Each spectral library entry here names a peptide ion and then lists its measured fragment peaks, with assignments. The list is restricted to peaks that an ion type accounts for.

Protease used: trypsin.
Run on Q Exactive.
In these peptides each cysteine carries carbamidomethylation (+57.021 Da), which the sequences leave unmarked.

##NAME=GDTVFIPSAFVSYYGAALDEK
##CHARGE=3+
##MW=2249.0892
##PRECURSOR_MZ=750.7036
Peak m/z,relative abundance,Ion
157.097,12,int. PS-CO
167.082,16,int. PS-H2O
173.056,10,b2
173.129,16,int. TV-CO
185.093,16,int. PS
200.103,11,int. GAA
201.124,16,int. TV
219.150,20,int. VF-CO
233.165,32,int. FI-CO
238.119,54,int. PSA-H2O
247.144,15,int. VF
256.093,59,b3-H2O
256.129,50,int. PSA
258.145,31,y2-H2O
261.162,13,int. FI
274.103,88,b3
276.156,44,y2
306.145,11,int. SAF
355.162,53,b4-H2O
373.174,34,b4
391.183,54,y3
403.201,69,int. PSAF
502.267,17,int. PSAFV
504.266,37,y4
520.238,14,b5
575.304,50,y5
589.299,13,int. PSAFVS
615.321,13,b6-H2O
646.339,33,y6
703.364,100,y7
866.421,77,y8
1029.489,42,y9
1116.524,88,y10
1215.589,17,y11
1362.655,17,y12
END
Confidence: 99%

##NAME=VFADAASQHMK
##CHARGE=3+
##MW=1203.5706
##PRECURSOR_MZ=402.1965
Peak m/z,relative abundance,Ion
84.045,5,imm(Q-NH3)
84.081,12,imm(K-NH3)
88.040,4,imm(D)
101.072,6,imm(Q)
104.053,5,imm(M)
110.072,6,imm(H)
120.081,100,imm(F)
129.103,22,y1-H2O
130.086,12,y1-NH3
147.113,30,y1
219.149,24,a2
258.108,13,int. ADA
415.212,4,y3
479.722,4,y9 2+
630.303,12,y5
701.337,10,y6
887.404,10,y8
END
Confidence: 99%